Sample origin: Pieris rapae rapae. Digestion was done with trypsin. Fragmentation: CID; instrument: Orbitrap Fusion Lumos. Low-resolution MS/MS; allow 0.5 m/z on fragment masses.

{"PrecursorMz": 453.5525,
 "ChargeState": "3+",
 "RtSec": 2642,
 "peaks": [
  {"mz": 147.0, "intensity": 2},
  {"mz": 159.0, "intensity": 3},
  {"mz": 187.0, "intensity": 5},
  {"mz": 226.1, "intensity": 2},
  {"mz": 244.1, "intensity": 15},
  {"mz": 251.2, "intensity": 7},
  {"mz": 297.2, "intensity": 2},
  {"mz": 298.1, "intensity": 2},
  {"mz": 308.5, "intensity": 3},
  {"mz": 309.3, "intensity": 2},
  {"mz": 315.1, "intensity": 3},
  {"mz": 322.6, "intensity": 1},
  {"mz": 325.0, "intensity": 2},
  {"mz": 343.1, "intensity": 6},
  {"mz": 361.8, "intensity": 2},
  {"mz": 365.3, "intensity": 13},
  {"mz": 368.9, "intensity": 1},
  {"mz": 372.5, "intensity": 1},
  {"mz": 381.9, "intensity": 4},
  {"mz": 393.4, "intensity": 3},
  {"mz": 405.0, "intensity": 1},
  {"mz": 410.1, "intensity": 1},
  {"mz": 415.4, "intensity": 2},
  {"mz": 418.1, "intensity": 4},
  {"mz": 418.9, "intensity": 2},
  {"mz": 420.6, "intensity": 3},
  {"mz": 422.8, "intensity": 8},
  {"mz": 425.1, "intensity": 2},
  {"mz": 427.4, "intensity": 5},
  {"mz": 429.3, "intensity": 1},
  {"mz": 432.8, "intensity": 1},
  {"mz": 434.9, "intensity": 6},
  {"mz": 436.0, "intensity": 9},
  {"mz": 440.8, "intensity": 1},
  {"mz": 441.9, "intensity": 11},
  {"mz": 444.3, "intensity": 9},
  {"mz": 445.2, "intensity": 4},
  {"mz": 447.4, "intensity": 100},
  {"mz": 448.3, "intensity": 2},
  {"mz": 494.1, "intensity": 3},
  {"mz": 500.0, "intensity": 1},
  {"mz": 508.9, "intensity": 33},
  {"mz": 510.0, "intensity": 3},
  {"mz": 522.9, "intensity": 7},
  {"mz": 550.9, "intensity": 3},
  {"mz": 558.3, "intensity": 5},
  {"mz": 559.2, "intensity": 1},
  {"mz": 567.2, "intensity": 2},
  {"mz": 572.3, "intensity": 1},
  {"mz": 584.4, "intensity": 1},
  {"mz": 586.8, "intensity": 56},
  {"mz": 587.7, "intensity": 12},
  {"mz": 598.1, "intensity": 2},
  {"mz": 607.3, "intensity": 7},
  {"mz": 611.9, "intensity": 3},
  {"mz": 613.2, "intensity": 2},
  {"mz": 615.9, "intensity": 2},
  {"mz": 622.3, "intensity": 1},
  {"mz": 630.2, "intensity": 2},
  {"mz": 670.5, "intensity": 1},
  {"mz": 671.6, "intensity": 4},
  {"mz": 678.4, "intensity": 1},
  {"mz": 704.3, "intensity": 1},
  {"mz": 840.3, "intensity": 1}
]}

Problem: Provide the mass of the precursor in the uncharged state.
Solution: That works out to 1357.636 Da: (m/z − 1.00728) × 3.

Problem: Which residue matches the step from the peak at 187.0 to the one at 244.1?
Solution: The gap is 57.1, which matches glycine (G), residue mass 57.0.

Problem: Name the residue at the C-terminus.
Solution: R (arginine).

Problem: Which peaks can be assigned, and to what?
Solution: 365.3 [y5++] | 444.3 [y7++] | 508.9 [y8++] | 558.3 [y9++] | 586.8 [y10++] | 187.0 [b2] | 244.1 [b3] | 447.4 [prec-H2O+++]

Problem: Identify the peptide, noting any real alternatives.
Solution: DAGVETGDRPWR
Match confidence: firm, 99%